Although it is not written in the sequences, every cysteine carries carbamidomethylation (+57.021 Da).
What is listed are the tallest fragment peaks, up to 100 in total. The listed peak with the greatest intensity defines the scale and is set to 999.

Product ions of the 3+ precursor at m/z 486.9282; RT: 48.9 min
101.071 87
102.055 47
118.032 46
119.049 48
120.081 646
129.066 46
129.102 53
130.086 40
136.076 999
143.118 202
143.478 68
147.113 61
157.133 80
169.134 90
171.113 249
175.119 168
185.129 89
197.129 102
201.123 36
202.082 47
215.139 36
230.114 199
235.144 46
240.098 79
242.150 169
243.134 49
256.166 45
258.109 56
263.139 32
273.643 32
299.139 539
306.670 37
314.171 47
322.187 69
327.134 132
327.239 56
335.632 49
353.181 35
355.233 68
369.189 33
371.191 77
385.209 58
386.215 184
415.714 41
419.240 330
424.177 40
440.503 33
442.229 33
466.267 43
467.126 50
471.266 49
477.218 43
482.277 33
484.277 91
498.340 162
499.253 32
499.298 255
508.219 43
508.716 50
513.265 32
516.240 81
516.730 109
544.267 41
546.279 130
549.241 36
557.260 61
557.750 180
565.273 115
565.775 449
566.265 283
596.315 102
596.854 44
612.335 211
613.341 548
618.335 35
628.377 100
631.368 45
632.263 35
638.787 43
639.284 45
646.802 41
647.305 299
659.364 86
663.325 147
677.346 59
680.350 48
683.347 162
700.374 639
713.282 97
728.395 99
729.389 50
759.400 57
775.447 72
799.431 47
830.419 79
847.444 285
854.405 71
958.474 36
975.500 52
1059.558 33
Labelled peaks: y2 230.11; y3 386.22; y4 499.30; y5 613.34; y6 700.37; y7 847.44; y8 975.50; y12 2+ 680.35; b2 171.11; b3 242.15; b4 355.23; b5 484.28; b6 612.34; b7 759.40; y3-NH3 369.19; y4-NH3 482.28; y5-NH3 596.32; y6-NH3 683.35; y7-NH3 830.42; y7-NH3 2+ 415.71; y8-NH3 958.47; y9-NH3 2+ 544.27; b5-H2O 466.27; a2 143.12; a4 327.24; internal AAL 256.17; internal ALE 314.17; internal LEQ-H2O 353.18; internal LEQ 371.19; internal AALE 385.21; internal ALEQ 442.23; internal SNLR 471.27; Imm-Q 101.07; Imm-E 102.06; Imm-F 120.08
Proposed peptide: VAALEQFSNLRPN, probability 0.99
PTMs: none; Error: +0.1 ppm; Backbone bonds with an ion: 11 of 12; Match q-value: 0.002; Source protein: Condensin complex subunit capg-1 (capg-1, G5EFJ4); Residues: 322-334; Species: Caenorhabditis elegans; Termini: one end was not made by the enzyme; Order taken from the database: P12-N13

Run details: Taxon: Caenorhabditis elegans. Experimental condition: treatment: BS3 cross-linking; dose: 0.5 mM BS3; extract: in-gel trypsin digest of cross-linked bands. Cleaved with trypsin. Analysis was carried out on Orbitrap Ascend.